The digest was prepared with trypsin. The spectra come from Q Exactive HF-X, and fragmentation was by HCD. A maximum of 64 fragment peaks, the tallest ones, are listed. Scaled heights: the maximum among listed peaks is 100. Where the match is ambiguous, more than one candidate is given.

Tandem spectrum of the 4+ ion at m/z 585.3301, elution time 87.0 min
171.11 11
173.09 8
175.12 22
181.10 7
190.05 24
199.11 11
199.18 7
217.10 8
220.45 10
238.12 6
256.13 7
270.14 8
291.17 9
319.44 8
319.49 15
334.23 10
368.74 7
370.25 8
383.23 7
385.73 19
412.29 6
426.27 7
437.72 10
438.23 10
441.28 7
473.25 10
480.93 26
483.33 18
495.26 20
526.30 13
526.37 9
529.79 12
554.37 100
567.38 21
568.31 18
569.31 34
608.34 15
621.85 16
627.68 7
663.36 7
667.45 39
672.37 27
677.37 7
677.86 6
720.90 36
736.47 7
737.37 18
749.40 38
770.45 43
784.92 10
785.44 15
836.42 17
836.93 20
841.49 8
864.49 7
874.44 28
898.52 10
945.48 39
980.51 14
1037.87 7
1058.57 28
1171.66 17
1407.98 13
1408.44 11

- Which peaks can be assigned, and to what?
  171.11  internal GL
173.09  internal TA
181.10  internal PT-H2O
199.11  internal PT
217.10  internal IC
238.12  internal GPT-H2O
256.13  internal GPT
270.14  internal PTA
291.17  y3
334.23  b7++
383.23  internal PTAL
385.73  b8++
412.29  b4
437.72  y8++
438.23  y4
473.25  y9++
480.93  y14+++
483.33  b5
495.26  y5
526.37  a6
529.79  y10++
554.37  b6
608.34  y6
621.85  y12++
663.36  y13-H2O++
667.45  b7
672.37  y13++
720.90  y14++
737.37  y7
749.40  y15++
770.45  b8
784.92  y16++
836.42  y17++
841.49  b9
874.44  y8
898.52  b10
945.48  y9
1058.57  y10
1171.66  y11

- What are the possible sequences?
  KGLIAAICAGPTALLAHEIGFGSK
Probability: 0.99